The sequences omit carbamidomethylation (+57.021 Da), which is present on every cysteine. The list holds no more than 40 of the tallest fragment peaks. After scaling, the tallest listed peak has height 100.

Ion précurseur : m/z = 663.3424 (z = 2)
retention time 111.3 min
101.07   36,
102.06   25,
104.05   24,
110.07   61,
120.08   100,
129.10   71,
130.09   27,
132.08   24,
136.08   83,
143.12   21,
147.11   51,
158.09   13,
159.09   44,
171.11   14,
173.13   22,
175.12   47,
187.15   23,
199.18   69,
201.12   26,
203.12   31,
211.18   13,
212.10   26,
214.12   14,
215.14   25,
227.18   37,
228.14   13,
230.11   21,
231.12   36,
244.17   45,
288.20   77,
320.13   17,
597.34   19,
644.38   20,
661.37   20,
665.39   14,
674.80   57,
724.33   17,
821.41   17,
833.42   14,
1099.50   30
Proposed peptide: LLDYCLMIER - 0.90
PTMs: only the fixed ones
Chemical formula: C58H96N14O17S2
Monoisotopic mass: 1324.6519 Da
Bond coverage: 4 of 9
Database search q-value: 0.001
From protein: Homoserine kinase (THR1, Q92209)
Residues: 131-140
Precursor neutral mass: 1324.670 Da
Ions assigned: imm(Y) at 136.08 | a2 at 199.18 | y1 at 175.12 | b2 at 227.18 | y8 at 1099.50 | imm(E) at 102.06 | imm(M) at 104.05 | y5 at 661.37 | y6 at 821.41 | y1-NH3 at 158.09

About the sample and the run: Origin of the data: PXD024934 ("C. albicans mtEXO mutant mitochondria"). The sample analysed here came from Candida albicans. The sample: material: isolated mitochondria; extract: FASP trypsin digest. Proteins were proteolysed with trypsin. Tandem mass spectra were obtained on LTQ Orbitrap Elite by means of HCD fragmentation.